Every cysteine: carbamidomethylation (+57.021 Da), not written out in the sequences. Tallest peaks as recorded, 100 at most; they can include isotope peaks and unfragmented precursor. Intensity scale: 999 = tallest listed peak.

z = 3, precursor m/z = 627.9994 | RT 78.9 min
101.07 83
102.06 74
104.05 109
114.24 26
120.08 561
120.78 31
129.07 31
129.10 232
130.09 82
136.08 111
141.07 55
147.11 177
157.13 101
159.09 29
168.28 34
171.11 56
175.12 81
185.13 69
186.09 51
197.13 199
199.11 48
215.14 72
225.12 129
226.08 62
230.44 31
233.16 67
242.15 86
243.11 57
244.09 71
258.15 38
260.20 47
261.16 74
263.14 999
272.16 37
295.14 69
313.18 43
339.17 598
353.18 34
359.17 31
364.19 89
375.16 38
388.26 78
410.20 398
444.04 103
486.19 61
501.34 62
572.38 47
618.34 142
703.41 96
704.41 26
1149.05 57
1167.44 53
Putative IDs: {"[Gln->pyro-Glu]-QLNAILANNDEMALGAIK": "99%"}
Modified residues: cyclisation to pyroglutamate on the N-terminus
Elemental formula: C81H136N22O27S
Monoisotopic mass: 1880.9666 Da
Backbone bonds with an ion: 9 of 17
Neutral mass: 1880.976 Da
Residues whose order the peaks leave open: Q1-L2, I5-E11, G15-A16
Peak annotations: Imm-Q 101.07; Imm-E 102.06; Imm-M 104.05; y1-H2O 129.10; y1-NH3 130.09; y1 147.11; a2 197.13; b2 225.12; int. ALG 242.15; y2 260.20; b3 339.17; y4 388.26; b4 410.20; y5 501.34; y6 572.38; y7 703.41; y7 13C 704.41

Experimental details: Recorded for this sample: material: cell pellet. Protease for the digest: trypsin. These spectra were measured on Q Exactive.